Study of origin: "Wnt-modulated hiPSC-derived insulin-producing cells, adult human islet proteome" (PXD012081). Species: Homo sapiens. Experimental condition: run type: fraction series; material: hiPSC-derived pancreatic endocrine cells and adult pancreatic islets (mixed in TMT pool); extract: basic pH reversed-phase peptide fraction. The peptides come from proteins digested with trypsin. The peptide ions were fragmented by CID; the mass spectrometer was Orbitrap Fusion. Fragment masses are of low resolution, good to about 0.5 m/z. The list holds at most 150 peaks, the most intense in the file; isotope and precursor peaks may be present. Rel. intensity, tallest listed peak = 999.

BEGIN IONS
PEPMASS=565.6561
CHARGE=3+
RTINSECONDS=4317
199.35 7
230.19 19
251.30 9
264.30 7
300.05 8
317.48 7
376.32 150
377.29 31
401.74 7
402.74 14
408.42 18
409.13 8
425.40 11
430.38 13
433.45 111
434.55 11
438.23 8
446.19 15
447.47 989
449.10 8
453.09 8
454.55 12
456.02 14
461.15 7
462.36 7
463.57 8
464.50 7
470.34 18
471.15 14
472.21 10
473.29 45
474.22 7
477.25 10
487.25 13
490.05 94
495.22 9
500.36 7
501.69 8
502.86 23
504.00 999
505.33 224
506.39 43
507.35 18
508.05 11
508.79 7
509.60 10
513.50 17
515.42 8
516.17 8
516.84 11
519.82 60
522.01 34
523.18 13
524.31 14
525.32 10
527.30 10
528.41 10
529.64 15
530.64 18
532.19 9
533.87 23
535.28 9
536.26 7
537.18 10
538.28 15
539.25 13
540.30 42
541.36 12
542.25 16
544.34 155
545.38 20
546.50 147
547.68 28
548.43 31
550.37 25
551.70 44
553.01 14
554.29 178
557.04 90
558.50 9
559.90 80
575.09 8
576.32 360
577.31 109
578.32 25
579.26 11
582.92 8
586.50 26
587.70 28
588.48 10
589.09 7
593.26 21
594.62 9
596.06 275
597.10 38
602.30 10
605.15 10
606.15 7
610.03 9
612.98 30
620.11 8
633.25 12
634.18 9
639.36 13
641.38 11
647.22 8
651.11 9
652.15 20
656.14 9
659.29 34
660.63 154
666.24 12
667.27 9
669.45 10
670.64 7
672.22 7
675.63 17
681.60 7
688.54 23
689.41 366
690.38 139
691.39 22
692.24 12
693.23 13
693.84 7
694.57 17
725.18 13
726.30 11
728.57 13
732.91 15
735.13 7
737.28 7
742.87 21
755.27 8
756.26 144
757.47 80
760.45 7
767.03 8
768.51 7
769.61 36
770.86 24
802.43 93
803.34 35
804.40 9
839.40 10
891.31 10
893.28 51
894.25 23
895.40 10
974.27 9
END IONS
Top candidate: (tmt)-AEYYHLLAEK(tmt)
ID confidence: 99%
Close rivals: n/a
Intensity explained: 61%
Cleavages seen: 7 of 9
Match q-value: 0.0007
Protein: Histone acetyltransferase p300 (EP300, Q09472)
Protein positions: 627-636
Order not fixed by the main ion series: A1-Y3
Matched peaks:
y(1) 376.32
y(2) 505.33
y(3) 576.32
y(4) 689.41
y(5) 802.43
b(3) 593.26
b(4) 756.26
b(5) 893.28
b(5)++ 447.47
b(6)++ 504.00
b(8)++ 596.06
b(9)++ 660.63
y(1) M+1 377.29
y(2) M+1 506.39
y(3) M+1 577.31
y(4) M+1 690.38
y(5) M+1 803.34
b(5) M+1 894.25